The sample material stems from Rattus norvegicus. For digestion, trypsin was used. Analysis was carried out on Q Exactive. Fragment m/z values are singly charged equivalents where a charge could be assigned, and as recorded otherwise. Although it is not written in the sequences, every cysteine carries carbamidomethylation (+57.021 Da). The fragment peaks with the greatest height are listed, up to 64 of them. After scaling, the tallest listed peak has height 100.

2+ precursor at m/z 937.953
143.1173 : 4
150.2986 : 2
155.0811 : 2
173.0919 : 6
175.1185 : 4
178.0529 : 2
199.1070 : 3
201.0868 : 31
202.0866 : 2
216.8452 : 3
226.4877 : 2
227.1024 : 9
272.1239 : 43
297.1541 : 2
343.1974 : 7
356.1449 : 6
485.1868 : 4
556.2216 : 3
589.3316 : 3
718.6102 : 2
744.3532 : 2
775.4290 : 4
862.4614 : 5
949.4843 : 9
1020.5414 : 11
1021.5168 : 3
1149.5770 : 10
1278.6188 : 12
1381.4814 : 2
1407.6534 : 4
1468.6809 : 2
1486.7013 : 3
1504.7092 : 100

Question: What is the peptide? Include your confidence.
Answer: AEAVPEEEASSSVATLER
Probability correct: 99%

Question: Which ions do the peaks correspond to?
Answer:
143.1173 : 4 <unknown>
150.2986 : 2 <unknown>
155.0811 : 2 <unknown>
173.0919 : 6 <a2>
175.1185 : 4 <y1>
178.0529 : 2 <unknown>
199.1070 : 3 <int(PE-28)>
201.0868 : 31 <b2>
202.0866 : 2 <unknown>
216.8452 : 3 <unknown>
226.4877 : 2 <unknown>
227.1024 : 9 <int(PE)>
272.1239 : 43 <b3>
297.1541 : 2 <unknown>
343.1974 : 7 <unknown>
356.1449 : 6 <int(PEE)>
485.1868 : 4 <int(PEEE)>
556.2216 : 3 <int(PEEEA)>
589.3316 : 3 <y5>
718.6102 : 2 <unknown>
744.3532 : 2 <y14-17(2+)>
775.4290 : 4 <y7>
862.4614 : 5 <y8>
949.4843 : 9 <y9>
1020.5414 : 11 <y10>
1021.5168 : 3 <unknown>
1149.5770 : 10 <y11>
1278.6188 : 12 <y12>
1381.4814 : 2 <unknown>
1407.6534 : 4 <y13>
1468.6809 : 2 <unknown>
1486.7013 : 3 <y14-18>
1504.7092 : 100 <y14>

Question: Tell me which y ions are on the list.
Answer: y1, y5, y7, y8, y9, y10, y11, y12, y13 and y14.

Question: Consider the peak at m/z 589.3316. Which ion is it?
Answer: That's y5 at m/z 589.3316, in other words the last 5 residues (ATLER), charge 1+.

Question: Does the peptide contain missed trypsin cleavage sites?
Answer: It has none.